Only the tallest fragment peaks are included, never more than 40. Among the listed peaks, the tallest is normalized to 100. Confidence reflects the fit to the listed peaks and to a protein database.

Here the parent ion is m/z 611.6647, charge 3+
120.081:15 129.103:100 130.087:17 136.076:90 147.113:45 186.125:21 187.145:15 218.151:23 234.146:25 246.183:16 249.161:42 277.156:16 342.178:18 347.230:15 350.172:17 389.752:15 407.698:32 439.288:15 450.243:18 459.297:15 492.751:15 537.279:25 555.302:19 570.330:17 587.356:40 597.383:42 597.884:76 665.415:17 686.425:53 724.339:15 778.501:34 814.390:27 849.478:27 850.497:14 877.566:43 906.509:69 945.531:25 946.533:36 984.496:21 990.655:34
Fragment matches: 147.11 y1 +K, 246.18 y2 +V, 459.30 y4 +NV, 587.36 y5 +Q, 686.43 y6 +V, 906.51 y8 +GY, 186.13 b2 +GK, 537.28 b5 +VDH, 814.39 b7 +YN, 407.70 b7^2+, 984.50 b9 +LG, 492.75 b9^2+, 129.10 y1-H2O, 130.09 y1-NH3, 570.33 y5-NH3, 342.18 VQN internal, 136.08 immonium Y
Ranked matches:
- GKVDHYNLGYVQNVVK	99%
Modified residues: none
Calculated monoisotopic mass: 1831.9581 Da
Mass error: +7.7 ppm
Explained intensity: 51%
Probable second peptide in the scan: AARPVAVLVLSK, 2+, precursor 612.40. Ions: 234.15 y2, 347.23 y3, 665.42 b7, 778.50 b8, 877.57 b9, 990.66 b10

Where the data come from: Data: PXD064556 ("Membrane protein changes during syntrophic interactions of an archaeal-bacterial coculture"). Species in the dataset: Nitratidesulfovibrio vulgaris str. Hildenborough and Methanococcus maripaludis S2. Recorded for this sample: material: whole cells; medium: CCMA medium, anaerobic, 37 °C; time: stationary phase. The sample was digested using trypsin. Fragmentation was carried out by HCD, with Orbitrap Exploris 480 as the instrument.